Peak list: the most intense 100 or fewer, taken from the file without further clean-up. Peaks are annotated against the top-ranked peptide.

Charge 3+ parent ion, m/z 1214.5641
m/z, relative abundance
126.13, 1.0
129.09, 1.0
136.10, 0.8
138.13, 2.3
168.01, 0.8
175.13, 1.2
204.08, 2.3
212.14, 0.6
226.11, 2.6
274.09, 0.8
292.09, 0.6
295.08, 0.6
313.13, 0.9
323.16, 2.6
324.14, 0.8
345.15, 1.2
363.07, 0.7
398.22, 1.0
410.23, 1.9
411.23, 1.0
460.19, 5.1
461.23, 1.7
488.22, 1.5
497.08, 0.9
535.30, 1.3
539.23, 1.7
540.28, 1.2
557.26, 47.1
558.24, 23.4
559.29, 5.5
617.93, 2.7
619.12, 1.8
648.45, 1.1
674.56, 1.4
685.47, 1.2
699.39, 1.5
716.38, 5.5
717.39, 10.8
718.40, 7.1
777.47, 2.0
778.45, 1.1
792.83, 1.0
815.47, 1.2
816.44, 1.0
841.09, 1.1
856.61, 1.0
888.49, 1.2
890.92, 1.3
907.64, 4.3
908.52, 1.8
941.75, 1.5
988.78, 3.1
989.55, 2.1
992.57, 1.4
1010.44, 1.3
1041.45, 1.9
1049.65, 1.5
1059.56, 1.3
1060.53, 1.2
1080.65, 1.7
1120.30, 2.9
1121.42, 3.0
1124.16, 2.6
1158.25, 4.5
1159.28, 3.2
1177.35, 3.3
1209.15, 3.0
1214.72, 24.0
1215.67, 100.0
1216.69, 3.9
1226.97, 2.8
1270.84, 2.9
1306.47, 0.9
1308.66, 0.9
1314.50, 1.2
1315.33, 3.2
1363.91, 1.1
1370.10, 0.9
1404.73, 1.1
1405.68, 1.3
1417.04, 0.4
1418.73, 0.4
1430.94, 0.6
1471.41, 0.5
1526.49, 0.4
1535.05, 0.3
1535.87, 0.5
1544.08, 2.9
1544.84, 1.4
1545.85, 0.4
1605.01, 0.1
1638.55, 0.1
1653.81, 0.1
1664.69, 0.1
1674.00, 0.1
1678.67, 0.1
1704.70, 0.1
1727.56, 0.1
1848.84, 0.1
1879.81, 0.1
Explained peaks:
460.19 → y4
557.26 → y5
685.47 → y6
1404.73 → y26^2
398.22 → b3
535.30 → b4
648.45 → b5
777.47 → b6
992.57 → b9
617.93 → b11^2
674.56 → b12^2
345.15 → y3-H2O
539.23 → y5-H2O
888.49 → b8-NH3
129.09 → a1
461.23 → y4 M+1
558.24 → y5 M+1
778.45 → b6 M+1
Best match: RQLHIEGASLELSDDDTESKTSDVNDTQPPQSE, 99%
Molecular formula: C148H237N43O64
Theoretical neutral mass: 3640.6613 Da
Error: +2.5 ppm
Intensity explained: 27%
Bonds covered: 11 of 32
Protein match: Myosin-10 (Myh10, Q61879)
Residues: 1944-1976
Measured neutral mass: 3640.670 Da

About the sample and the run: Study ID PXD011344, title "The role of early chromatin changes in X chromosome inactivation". The biological material was derived from Mus musculus. Sample conditions: strain: TX1072 female embryonic stem cell line or derived clone; material: embryonic stem cell nuclear extract; extract: anti-FLAG immunoprecipitation, on-bead digest. Peptides were generated by digestion with trypsin. Acquisition: HCD on Orbitrap Fusion. Fragments were measured at unit resolution, so match them within 0.5 m/z.